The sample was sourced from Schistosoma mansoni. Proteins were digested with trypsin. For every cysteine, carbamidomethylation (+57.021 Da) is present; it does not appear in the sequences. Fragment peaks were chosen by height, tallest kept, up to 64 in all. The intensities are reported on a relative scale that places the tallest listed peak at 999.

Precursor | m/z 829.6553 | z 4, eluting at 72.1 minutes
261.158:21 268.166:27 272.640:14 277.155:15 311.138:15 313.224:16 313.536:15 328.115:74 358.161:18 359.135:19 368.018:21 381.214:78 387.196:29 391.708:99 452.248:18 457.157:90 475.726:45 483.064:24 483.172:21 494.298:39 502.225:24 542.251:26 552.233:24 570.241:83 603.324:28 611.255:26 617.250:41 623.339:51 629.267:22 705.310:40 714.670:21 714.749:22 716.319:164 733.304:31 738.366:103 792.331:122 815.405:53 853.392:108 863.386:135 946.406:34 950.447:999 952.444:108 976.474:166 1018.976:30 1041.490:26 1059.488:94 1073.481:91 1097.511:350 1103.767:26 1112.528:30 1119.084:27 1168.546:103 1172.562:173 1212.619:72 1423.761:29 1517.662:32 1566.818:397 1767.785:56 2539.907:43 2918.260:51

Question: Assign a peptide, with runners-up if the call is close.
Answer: SGKNDDVFIYFTDHGAPGLIAFPDDELYAK, probability 0.99

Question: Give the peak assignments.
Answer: 261.158 (FI internal) | 268.166 (PGL internal) | 277.155 (IY internal) | 311.138 (YF internal) | 328.115 (PDD internal) | 358.161 (DEL internal) | 381.214 (y3) | 387.196 (b4) | 457.157 (PDDE internal) | 475.726 (y8^2) | 494.298 (y4) | 502.225 (b5) | 570.241 (PDDEL internal) | 617.250 (b6) | 623.339 (y5) | 716.319 (b7) | 733.304 (PDDELY internal) | 738.366 (y6) | 853.392 (y7) | 863.386 (b8) | 950.447 (y8) | 952.444 (b18-18^2) | 976.474 (b9) | 1097.511 (y9) | 1168.546 (y10) | 1767.785 (b16)